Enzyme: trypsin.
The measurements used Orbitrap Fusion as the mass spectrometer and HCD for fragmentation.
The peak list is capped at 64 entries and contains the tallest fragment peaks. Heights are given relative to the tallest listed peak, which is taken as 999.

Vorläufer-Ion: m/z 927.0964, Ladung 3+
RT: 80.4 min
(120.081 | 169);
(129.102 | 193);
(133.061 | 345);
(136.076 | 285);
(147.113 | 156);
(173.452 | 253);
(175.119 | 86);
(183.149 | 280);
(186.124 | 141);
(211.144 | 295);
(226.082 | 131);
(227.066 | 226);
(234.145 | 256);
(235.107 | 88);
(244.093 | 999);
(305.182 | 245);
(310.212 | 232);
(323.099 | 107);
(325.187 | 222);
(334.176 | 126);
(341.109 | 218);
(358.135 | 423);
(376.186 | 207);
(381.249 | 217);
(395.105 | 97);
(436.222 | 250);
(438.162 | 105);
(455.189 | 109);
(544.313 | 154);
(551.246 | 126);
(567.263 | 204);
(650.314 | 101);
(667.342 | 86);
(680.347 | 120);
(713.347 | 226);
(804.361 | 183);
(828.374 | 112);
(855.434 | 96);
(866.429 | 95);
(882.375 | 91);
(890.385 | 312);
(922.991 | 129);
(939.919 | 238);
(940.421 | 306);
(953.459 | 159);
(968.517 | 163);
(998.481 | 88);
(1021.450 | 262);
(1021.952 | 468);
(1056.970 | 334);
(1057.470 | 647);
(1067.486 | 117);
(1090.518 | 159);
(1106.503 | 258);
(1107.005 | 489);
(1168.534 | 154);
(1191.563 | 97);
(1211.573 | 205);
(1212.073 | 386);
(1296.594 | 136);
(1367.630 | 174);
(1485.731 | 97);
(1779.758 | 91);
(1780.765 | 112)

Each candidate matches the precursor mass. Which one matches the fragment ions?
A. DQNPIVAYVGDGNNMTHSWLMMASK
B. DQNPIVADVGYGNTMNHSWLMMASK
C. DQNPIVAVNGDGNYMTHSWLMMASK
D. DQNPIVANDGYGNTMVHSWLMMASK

Candidate A, DQNPIVAYVGDGNNMTHSWLMMASK. The number of matched b and y ions is 23 for A, 19 for B, 19 for C and 18 for D.

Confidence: 99%
Interpreted peaks:
129.10	y1-H2O+
136.08	immonium Y
147.11	y1+
183.15	internal PI-CO
211.14	internal PI
226.08	b2-H2O+
227.07	b2-NH3+
234.15	y2+
235.11	internal AY
244.09	b2+
305.18	y3+
310.21	internal PIV
325.19	internal NPI
334.18	internal VAY
341.11	b3-NH3+
358.14	b3+
381.25	internal PIVA
436.22	y4+
438.16	b4-NH3+
455.19	b4+
544.31	internal PIVAY
551.25	b5-NH3+
567.26	y5+
650.31	b6-NH3+
667.34	b6+
680.35	y6+
804.36	y14++
866.43	y7+
890.39	y16++
939.92	y17++
940.42	y17++ 13C
953.46	y8+
1021.45	y18++
1021.95	y18++ 13C
1056.97	y19++
1057.47	y19++ 13C
1090.52	y9+
1106.50	y20++
1107.01	b20++
1191.56	y10+
1211.57	y22++
1212.07	y22++ 13C
1779.76	y16+
1780.77	y16+ 13C